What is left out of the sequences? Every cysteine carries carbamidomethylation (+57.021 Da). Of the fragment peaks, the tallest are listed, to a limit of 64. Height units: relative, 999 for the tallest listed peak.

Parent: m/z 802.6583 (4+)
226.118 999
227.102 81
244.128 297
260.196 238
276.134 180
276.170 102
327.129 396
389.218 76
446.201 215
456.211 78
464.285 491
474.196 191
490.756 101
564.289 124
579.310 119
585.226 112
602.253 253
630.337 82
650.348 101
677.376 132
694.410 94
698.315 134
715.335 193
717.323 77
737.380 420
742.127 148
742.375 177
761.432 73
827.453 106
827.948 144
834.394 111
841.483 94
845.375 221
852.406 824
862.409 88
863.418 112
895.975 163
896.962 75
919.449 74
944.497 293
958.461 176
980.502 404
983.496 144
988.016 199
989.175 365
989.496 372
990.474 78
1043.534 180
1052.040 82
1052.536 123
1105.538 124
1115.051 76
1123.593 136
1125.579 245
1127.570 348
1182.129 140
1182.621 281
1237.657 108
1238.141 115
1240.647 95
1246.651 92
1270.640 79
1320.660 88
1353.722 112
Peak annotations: y(2) +LK at 260.20, y(4) +GF at 464.29, y(5) +D at 579.31, y(6) +A at 650.35, y(7) +S at 737.38, y(8) +D at 852.41, y(9) +K at 980.50, y(9)^2+ at 490.76, y(10) +F at 1127.57, y(10)^2+ at 564.29, y(11) +L at 1240.65, y(12) +L at 1353.72, y(12)^2+ at 677.38, y(15)^2+ +GKD at 827.45, y(16)^2+ +H at 895.98, y(17)^2+ +P at 944.50, y(18)^2+ +S at 988.02, y(19)^2+ +Q at 1052.04, y(20)^2+ +F at 1125.58, y(21)^2+ +L at 1182.13, b(2) +DK at 244.13, b(4) +PD at 456.21, b(6) +NF at 717.32, b(7) +Q at 845.38, b(8) +L at 958.46, b(9) +F at 1105.54, y(8)-H2O at 834.39, y(19)-NH3^2+ at 1043.53, b(2)-H2O at 226.12, b(2)-NH3 at 227.10, b(22)-H2O^2+ at 1270.64, int FQ at 276.13, int FK at 276.17, int PDN at 327.13, int FQL at 389.22, int PDNF at 474.20, int PDNFQ at 602.25, int PDNFQL at 715.34, y(15)^2+ isotope at 827.95, y(19)^2+ isotope at 1052.54, y(21)^2+ isotope at 1182.62
Rank 1: DKPDNFQLFQSPHGKDLLFKDSADGFLK [99%]
Modifications: none | Elemental formula: C147H219N37O44 | Mass error: +0.1 ppm | Intensity explained: 75% | Organism: Bos taurus | Residues whose order the peaks leave open: D1-K2, P3-D4, N5-F6, G14-D16, G25-F26, L27-K28

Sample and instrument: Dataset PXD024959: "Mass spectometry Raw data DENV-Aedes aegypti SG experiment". The study covers Aedes aegypti and Dengue virus. Protein digestion was performed with trypsin.